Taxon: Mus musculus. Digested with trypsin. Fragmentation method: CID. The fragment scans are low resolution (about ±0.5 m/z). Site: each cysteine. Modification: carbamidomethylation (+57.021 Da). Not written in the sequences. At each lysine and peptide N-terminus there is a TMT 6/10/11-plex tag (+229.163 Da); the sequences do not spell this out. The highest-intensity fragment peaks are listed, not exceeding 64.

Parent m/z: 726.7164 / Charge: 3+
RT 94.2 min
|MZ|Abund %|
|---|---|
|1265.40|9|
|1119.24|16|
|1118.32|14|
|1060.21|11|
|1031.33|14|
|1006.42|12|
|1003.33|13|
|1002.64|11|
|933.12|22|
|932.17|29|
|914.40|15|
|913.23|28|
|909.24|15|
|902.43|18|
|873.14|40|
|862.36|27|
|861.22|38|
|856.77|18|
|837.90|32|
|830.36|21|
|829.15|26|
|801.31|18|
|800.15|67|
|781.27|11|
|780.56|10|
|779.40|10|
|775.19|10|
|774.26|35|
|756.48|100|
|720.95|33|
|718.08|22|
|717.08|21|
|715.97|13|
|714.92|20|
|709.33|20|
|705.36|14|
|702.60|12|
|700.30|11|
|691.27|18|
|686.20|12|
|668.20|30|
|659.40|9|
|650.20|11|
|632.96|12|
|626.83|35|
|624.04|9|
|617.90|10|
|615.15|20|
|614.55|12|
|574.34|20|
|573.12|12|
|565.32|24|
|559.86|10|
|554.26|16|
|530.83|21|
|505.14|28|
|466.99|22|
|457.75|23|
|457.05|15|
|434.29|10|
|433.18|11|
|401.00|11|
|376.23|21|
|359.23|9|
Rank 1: DDIINIFSVASGHLYER (prob. 0.99)
Chemical formula: C95[13C]4H153N24[15N]O30
Calculated mass: 2177.1320 Da
Share of listed intensity explained: 36%
Backbone bonds with an ion: 11 of 16
Protein match: UDP-glucose:glycoprotein glucosyltransferase 1 (Uggt1, Q6P5E4)
Observed mass: 2177.127 Da
Annotation:
  466.99 y3
  717.08 y5
  774.26 y6
  861.22 y7
  932.17 y8
  1031.33 y9
  1118.32 y10
  559.86 y10^2+
  1265.40 y11
  573.12 b3
  686.20 b4
  800.15 b5
  913.23 b6
  574.34 b8^2+
  659.40 b10^2+
  702.60 b11^2+
  614.55 b9-18^2+
  775.19 y6 isotope
  801.31 b5 isotope
  862.36 y7 isotope
  914.40 b6 isotope
  933.12 y8 isotope